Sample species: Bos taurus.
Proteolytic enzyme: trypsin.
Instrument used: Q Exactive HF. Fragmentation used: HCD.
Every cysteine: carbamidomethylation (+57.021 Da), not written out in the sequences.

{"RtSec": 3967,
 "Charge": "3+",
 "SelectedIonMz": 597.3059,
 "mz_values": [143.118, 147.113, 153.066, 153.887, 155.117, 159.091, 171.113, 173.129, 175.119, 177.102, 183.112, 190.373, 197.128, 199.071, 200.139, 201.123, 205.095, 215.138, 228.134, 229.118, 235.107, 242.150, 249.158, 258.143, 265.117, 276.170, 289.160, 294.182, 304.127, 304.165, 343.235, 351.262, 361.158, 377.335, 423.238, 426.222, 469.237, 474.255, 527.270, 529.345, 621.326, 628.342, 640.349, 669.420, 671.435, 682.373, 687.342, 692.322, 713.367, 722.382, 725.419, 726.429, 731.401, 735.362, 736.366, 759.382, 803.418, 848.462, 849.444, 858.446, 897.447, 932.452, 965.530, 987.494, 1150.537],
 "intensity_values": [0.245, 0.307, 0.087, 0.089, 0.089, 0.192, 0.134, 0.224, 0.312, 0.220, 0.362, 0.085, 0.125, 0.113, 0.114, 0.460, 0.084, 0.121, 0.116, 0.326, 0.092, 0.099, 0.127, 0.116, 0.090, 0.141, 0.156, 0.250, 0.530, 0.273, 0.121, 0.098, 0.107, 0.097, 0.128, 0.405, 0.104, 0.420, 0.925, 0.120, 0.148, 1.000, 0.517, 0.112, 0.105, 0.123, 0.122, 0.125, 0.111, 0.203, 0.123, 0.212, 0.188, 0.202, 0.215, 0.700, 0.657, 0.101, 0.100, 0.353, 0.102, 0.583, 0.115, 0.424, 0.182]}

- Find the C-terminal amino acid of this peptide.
  R = arginine.

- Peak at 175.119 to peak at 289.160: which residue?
  The separation is 114.041, consistent with asparagine (N) at residue mass 114.043.

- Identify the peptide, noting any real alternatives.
  RAALSEMVEYITHNR
Match confidence: 99%

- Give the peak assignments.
  173.129 LS-CO internal, 175.119 y1, 183.112 LS-H2O internal, 197.128 IT-H2O internal, 201.123 LS internal, 215.138 IT internal, 229.118 VE internal, 289.160 y2, 426.222 y3, 527.270 y4, 628.342 b6, 640.349 y5, 759.382 b7, 803.418 y6, 858.446 b8, 932.452 y7, 987.494 b9, 1150.537 b10

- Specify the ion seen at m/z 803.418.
  m/z 803.418 = y6; the last 6 residues (YITHNR), charge 1+.

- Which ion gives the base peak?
  What appears at m/z 628.342 is b6, namely the first 6 residues (RAALSE), charge 1+.

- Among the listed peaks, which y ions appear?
  y1, y2, y3, y4, y5, y6 and y7.